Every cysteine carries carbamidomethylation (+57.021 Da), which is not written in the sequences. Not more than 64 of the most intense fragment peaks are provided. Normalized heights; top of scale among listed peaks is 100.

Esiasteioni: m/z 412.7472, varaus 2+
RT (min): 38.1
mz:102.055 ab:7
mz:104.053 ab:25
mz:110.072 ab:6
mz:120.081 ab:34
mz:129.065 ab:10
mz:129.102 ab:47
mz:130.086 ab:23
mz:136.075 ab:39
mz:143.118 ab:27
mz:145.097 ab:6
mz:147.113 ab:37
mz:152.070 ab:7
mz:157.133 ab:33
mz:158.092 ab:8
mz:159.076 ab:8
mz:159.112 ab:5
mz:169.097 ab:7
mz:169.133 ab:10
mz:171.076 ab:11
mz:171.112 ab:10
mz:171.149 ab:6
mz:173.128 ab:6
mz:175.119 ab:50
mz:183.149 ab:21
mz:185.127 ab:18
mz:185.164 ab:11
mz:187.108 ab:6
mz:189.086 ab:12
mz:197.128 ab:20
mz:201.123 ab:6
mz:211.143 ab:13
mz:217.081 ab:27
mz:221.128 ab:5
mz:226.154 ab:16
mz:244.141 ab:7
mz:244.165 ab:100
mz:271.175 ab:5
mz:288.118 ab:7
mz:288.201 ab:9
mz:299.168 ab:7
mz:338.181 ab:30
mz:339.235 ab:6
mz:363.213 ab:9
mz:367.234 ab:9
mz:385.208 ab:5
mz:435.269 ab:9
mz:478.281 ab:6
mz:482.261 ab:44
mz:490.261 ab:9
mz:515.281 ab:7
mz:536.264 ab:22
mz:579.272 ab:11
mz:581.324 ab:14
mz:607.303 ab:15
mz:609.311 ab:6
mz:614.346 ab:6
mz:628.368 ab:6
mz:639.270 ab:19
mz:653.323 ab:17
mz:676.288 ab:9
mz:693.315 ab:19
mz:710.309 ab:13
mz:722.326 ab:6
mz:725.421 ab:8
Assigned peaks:
mz,ion
147.11,y1
244.17,y2
515.28,y5
628.37,y6
725.42,y7
363.21,y7 2+
197.13,b2
367.23,b4
581.32,b6
129.10,y1-H2O
130.09,y1-NH3
226.15,y2-H2O
169.13,a2
385.21,internal-LGVD
482.26,internal-PLGVD
Best match: VPLGVDPK
Match probability: 0.99
PTMs: none; Molecular formula: C38H65N9O11; Precursor mass error: -0.6 ppm; Intensity explained: 35%; Bond coverage: 6 of 7

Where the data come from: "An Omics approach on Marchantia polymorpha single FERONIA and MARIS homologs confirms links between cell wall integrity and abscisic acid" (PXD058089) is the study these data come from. The sample was sourced from Marchantia polymorpha. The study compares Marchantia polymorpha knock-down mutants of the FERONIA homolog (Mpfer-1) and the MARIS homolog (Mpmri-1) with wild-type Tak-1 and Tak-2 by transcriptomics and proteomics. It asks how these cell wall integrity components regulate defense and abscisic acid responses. Sample details: run type: fraction series; material: thallus with rhizoids; pooled conditions: Tak-1, Tak-2, Mpfer-1, Mpmri-1; extract: strong cation exchange fractionation; fraction: SCX fraction 6. Cleavage enzyme: trypsin. Tandem mass spectra were obtained on Q Exactive Plus by means of HCD fragmentation.